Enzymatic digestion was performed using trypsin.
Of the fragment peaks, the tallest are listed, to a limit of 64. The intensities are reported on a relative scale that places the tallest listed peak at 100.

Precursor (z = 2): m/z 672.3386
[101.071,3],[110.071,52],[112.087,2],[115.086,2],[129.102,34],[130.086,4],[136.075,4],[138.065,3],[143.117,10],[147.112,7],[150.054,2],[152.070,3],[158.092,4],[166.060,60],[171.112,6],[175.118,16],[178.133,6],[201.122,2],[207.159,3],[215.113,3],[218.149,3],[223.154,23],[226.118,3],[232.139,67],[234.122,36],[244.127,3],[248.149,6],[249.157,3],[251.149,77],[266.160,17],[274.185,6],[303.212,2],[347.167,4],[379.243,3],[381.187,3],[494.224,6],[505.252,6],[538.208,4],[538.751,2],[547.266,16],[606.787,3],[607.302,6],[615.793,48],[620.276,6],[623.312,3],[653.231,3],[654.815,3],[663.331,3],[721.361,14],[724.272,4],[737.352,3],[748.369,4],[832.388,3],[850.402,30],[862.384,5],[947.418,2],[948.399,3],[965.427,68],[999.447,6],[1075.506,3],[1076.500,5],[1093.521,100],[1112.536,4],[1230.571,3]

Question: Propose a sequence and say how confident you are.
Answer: IHKDENLFDGR (0.99)

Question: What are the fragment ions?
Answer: 110.071 -> H immonium, 112.087 -> R-NH3 immonium, 158.092 -> y1-NH3, 175.118 -> y1, 215.113 -> y2-NH3, 223.154 -> a2, 232.139 -> y2, 244.127 -> internal KD, 251.149 -> b2, 266.160 -> internal HK, 347.167 -> y3, 379.243 -> b3, 381.187 -> internal HKD, 538.751 -> y9-NH3²⁺, 547.266 -> y9²⁺, 606.787 -> y10-H2O²⁺, 615.793 -> y10²⁺, 623.312 -> b5, 663.331 -> precursor-H2O²⁺, 721.361 -> y6, 737.352 -> b6, 832.388 -> y7-H2O, 850.402 -> y7, 947.418 -> y8-H2O, 948.399 -> y8-NH3, 965.427 -> y8, 1075.506 -> y9-H2O, 1076.500 -> y9-NH3, 1093.521 -> y9, 1112.536 -> b9, 1230.571 -> y10

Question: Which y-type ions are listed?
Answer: y1, y2, y3, y6, y7, y8, y9 and y10.

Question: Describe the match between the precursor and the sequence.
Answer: Theoretical m/z = 672.3388, thus error = -0.2 ppm.